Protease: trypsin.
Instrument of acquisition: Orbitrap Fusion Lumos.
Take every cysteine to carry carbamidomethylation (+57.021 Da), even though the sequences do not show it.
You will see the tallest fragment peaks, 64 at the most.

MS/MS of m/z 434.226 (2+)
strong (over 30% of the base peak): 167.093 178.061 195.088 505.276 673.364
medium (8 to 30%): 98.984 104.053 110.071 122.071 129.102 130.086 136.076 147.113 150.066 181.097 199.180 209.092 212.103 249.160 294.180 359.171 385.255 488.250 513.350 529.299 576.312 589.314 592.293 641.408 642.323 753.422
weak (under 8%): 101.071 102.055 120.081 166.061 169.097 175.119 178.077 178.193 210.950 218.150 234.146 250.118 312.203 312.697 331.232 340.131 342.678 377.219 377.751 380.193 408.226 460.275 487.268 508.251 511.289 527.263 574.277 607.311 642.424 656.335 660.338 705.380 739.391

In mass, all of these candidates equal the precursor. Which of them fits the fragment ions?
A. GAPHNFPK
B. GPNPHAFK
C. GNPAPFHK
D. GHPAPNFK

D, that is, GHPAPNFK.

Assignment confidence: 99%
Labelled peaks: 110.07 [Imm-H] | 120.08 [Imm-F] | 129.10 [y1-H2O+] | 130.09 [y1-NH3+] | 147.11 [y1+] | 167.09 [a2+] | 169.10 [int. PA] | 195.09 [b2+] | 212.10 [int. PN] | 294.18 [y2+] | 359.17 [int. PNF] | 380.19 [int. PAPN] | 408.23 [y3+] | 487.27 [y4-H2O+] | 488.25 [y4-NH3+] | 505.28 [y4+] | 527.26 [int. PAPNF] | 574.28 [b6+] | 576.31 [y5+] | 656.34 [y6-NH3+] | 673.36 [y6+]